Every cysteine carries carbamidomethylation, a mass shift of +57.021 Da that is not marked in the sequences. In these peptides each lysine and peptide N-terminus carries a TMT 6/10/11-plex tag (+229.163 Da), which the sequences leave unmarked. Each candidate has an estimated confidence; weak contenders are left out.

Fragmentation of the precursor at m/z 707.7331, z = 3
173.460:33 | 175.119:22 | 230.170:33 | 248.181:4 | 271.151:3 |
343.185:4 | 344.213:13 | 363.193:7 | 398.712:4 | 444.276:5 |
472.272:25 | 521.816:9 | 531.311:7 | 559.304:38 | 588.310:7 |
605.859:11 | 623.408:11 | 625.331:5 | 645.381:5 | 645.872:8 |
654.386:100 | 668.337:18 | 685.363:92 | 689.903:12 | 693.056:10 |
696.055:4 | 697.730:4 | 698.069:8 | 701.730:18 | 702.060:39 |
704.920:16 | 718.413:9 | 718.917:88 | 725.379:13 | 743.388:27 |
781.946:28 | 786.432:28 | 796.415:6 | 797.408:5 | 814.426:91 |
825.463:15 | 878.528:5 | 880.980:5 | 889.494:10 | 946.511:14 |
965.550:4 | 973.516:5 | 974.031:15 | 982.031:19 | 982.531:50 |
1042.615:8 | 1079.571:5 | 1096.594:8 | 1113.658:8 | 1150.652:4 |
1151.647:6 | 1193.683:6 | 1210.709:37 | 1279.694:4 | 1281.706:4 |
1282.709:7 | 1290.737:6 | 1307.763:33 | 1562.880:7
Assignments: 175.119: y1 +R; 588.310: y5; 685.363: y6 +P; 343.185: y6^2; 1042.615: y7 +K; 521.816: y7^2; 1113.658: y8 +A; 1210.709: y9 +P; 605.859: y9^2; 1307.763: y10 +P; 654.386: y10^2; 689.903: y11^2 +A; 1562.880: y13 +PS; 781.946: y13^2; 825.463: y14^2 +S; 889.494: y15^2 +Q; 344.213: b1 +N; 472.272: b2 +Q; 559.304: b3 +S; 743.388: b5 +PS; 814.426: b6 +A; 1079.571: b9 +PPA; 718.917: b10^2 +K; 974.031: b15^2; 668.337: y6-NH3; 1193.683: y9-NH3; 1290.737: y10-NH3; 645.381: y10-H2O^2; 645.872: y10-NH3^2; 880.980: y15-NH3^2; 725.379: b5-H2O; 796.415: b6-H2O; 444.276: a2; 531.311: a3; 786.432: a6; 701.730: precursor-H2O^3; 702.060: precursor-NH3^3; 623.408: int(PPAK); 230.170: cleaved tag
ID: NQSPSAPPAKPPSTQR, almost certain
Modified residues: only the fixed ones; Formula: C86[13C]8H155N25[15N]2O28; Bonds covered: 11 of 15; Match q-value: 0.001; Source protein: A-kinase anchor protein 4 (AKAP4, Q5JQC9); Observed mass: 2120.177 Da; Stretches of unproven order: P4-S5, P12-Q15

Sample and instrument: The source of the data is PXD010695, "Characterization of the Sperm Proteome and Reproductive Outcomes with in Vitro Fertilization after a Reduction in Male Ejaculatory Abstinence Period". The sample material stems from Homo sapiens. Recorded for this sample: material: sperm from semen; clinical group: normal. Proteins were digested with trypsin. Instrument: Orbitrap Fusion; fragmentation: HCD.